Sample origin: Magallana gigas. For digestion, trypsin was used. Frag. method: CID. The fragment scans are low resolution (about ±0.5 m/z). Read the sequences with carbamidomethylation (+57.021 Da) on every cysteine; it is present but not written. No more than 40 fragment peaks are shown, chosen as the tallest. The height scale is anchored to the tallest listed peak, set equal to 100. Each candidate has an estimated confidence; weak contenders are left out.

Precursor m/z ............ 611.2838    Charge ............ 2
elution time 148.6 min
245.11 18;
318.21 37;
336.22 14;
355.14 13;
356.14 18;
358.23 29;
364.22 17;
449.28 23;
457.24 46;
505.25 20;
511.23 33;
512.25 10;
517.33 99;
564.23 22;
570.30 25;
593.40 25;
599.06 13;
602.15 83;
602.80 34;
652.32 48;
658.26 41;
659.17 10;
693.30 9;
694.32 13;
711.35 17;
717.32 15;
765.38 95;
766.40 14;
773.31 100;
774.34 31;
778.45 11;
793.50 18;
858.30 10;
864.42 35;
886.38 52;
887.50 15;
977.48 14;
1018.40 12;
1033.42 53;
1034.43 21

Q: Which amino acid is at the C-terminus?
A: K, that is, lysine.

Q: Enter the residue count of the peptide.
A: A total of 10 residues.

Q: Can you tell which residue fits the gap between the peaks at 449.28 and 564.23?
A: Here the gap is 114.95, a match for aspartate (D) with its residue mass of 115.03.

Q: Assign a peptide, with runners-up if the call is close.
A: {"STFLDFFCGK": "99%"}

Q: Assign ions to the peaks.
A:
773.31,y6
517.33,y8 2+
602.15,precursor-H2O 2+
1033.42,y8
886.38,y7
658.26,y5
318.21,b3-H2O
511.23,y4
774.34,y6 isotope
449.28,b4
564.23,b5
1034.43,y8 isotope
364.22,y3
711.35,b6
887.50,y7 isotope
336.22,b3
1018.40,b8
858.30,b7
512.25,y4 isotope
659.17,y5 isotope
693.30,b6-H2O